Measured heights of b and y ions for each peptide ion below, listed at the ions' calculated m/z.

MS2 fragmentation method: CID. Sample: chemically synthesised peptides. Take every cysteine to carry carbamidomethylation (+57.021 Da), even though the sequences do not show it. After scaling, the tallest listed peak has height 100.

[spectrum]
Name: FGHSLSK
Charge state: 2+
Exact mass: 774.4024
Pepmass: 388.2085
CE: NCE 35
Ion m/z	RA	Annotation
147.113	22.0	y1
205.097	7.0	b2
234.145	7.0	y2
286.164	100.0	y5^2+
314.674	20.0	y6^2+
315.156	5.0	b6^2+
342.156	14.0	b3
347.229	5.0	y3
429.188	3.0	b4
434.261	25.0	y4
542.272	7.0	b5
571.320	16.0	y5
628.341	81.0	y6
629.304	38.0	b6

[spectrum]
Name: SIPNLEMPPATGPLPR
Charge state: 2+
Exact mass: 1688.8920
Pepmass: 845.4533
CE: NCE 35
Ion m/z	RA	Annotation
272.172	1.0	y2
539.330	3.0	y5
640.378	3.0	y6
654.346	3.0	b6
745.395	100.0	y14^2+
785.386	7.0	b7
801.937	2.0	y15^2+
808.468	2.0	y8
905.520	31.0	y9
1036.561	9.0	y10
1050.529	2.0	b10
1151.577	2.0	b11
1165.603	5.0	y11
1278.688	1.0	y12
1418.735	2.0	b14

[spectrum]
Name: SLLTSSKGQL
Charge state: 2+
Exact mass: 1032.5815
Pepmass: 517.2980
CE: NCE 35
Ion m/z	RA	Annotation
201.123	65.0	b2
260.160	7.0	y2
310.174	3.0	y6^2+
314.207	41.0	b3
317.182	14.0	y3
359.211	4.0	b7^2+
360.698	4.0	y7^2+
387.721	7.0	b8^2+
415.255	42.0	b4
417.240	62.0	y8^2+
445.277	12.0	y4
451.751	72.0	b9^2+
473.782	21.0	y9^2+
502.287	42.0	b5
532.309	32.0	y5
589.319	17.0	b6
619.341	73.0	y6
717.414	9.0	b7
720.389	96.0	y7
774.436	11.0	b8
833.473	100.0	y8
902.494	34.0	b9

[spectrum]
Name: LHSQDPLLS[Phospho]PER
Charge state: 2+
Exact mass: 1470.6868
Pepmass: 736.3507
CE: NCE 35
Ion m/z	RA	Annotation
251.150	39.0	b2
304.162	3.0	y2
338.182	8.0	b3
339.664	3.0	b6^2+
396.206	2.0	b7^2+
397.694	1.0	y6^2+
401.214	27.0	y3
446.220	1.0	y7^2+
466.241	7.0	b4
503.734	2.0	y8^2+
536.247	3.0	b9^2+
568.213	18.0	y4
581.268	70.0	b5
584.774	3.0	b10^2+
611.279	100.0	y10^2+
649.295	6.0	b11^2+
678.321	61.0	b6
679.809	27.0	y11^2+
681.297	8.0	y5
791.405	8.0	b7
794.381	12.0	y6
891.434	67.0	y7
904.489	21.0	b8
1006.461	11.0	y8
1071.487	4.0	b9
1221.551	36.0	y10
1297.582	3.0	b11

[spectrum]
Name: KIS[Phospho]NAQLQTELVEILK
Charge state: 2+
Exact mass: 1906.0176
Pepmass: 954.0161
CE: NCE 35
Ion m/z	RA	Annotation
373.281	41.0	y3
409.185	8.0	b3
482.237	10.0	b8^2+
502.324	55.0	y4
523.228	8.0	b4
532.760	4.0	b9^2+
536.816	2.0	y9^2+
593.358	6.0	y10^2+
594.265	28.0	b5
597.282	4.0	b10^2+
601.392	28.0	y5
653.824	12.0	b11^2+
703.358	24.0	b12^2+
714.476	36.0	y6
722.323	39.0	b6
749.927	19.0	y13^2+
767.879	21.0	b13^2+
824.421	19.0	b14^2+
833.427	26.0	y14^2+
835.407	44.0	b7
843.519	46.0	y7
880.963	69.0	b15^2+
889.969	58.0	y15^2+
944.566	97.0	y8
963.466	7.0	b8
1064.514	7.0	b9
1072.625	50.0	y9
1185.709	100.0	y10
1193.556	23.0	b10
1306.640	16.0	b11
1313.767	64.0	y11
1384.805	43.0	y12
1405.709	25.0	b12
1498.848	60.0	y13
1534.751	27.0	b13
1647.835	23.0	b14
1665.846	14.0	y14
1760.919	8.0	b15
1778.930	2.0	y15